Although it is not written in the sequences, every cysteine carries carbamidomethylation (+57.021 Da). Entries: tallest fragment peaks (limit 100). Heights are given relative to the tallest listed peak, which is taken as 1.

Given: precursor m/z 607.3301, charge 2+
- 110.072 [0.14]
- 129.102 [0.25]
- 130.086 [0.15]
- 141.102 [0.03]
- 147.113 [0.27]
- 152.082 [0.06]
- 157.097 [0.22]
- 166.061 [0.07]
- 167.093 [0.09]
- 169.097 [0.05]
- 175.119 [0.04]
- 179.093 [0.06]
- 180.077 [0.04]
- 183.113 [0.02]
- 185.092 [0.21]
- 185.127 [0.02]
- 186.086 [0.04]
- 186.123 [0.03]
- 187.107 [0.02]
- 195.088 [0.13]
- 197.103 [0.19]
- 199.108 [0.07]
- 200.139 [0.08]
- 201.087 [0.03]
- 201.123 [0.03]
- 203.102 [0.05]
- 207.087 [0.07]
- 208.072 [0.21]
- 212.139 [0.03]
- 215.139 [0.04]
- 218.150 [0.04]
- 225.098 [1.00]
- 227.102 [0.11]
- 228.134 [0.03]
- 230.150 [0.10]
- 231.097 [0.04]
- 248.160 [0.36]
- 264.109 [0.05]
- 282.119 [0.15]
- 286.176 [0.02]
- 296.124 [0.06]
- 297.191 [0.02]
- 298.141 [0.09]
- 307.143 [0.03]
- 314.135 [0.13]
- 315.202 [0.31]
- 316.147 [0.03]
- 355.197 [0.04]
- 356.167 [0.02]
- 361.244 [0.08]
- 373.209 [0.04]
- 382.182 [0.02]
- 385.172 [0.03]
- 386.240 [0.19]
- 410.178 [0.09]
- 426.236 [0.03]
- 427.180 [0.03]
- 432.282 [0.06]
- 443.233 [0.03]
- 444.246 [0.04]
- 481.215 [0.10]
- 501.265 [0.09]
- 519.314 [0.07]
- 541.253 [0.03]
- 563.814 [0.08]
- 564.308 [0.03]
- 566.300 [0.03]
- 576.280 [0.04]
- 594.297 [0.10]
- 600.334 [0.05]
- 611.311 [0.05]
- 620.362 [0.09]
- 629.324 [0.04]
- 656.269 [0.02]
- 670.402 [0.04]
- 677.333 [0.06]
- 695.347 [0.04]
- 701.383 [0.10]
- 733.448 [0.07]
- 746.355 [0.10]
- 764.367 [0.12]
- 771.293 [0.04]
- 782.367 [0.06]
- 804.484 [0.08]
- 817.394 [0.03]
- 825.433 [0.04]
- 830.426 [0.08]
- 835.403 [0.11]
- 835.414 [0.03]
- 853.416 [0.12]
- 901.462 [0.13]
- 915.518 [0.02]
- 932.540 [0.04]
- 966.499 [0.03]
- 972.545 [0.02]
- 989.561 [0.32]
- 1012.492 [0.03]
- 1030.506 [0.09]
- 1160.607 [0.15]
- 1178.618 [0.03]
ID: SHGQALTSAITK
How sure: 99%
Elemental formula: C51H88N16O18 | Share of listed intensity explained: 55% | Source protein: Inhibitor of Bruton tyrosine kinase (LOC118266349, A0A9R0DPP0) | Measured neutral mass: 1212.646 Da
Annotation:
ion	m/z
H immonium	110.072
y1-H2O	129.102
y1-NH3	130.086
y1	147.113
internal HG-CO	167.093
internal AL	185.127
internal GQ	186.086
internal HG	195.088
a2	197.103
b2-H2O	207.087
internal LT	215.139
b2	225.098
y2-H2O	230.150
y2	248.160
b3-H2O	264.109
b3	282.119
internal ALT	286.176
y3	361.244
internal ALTS	373.209
a4	382.182
b4	410.178
y4	432.282
b5	481.215
y5	519.314
y11^2	563.814
a6	566.300
b6	594.297
y6	620.362
b7-H2O	677.333
b7	695.347
y7	733.448
b8-H2O	764.367
y8	804.484
b9-H2O	835.403
b9	853.416
y9-NH3	915.518
y9	932.540
b10	966.499
y10-NH3	972.545
y10	989.561

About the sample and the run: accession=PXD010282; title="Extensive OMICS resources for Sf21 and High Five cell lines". The study's record names Spodoptera frugiperda and Trichoplusia ni. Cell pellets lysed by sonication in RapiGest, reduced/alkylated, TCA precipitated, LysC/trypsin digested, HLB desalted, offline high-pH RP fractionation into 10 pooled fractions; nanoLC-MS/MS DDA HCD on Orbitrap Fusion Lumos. Experimental condition: strain: Sf21; material: cells; extract: tryptic peptides, high pH reversed-phase prefractionated; method: MaxQuant Andromeda peak list, HCD FTMS. Proteolysis was carried out with trypsin. These are deconvoluted peaks, so an ion of higher charge, the precursor included, can appear at its 1+ m/z.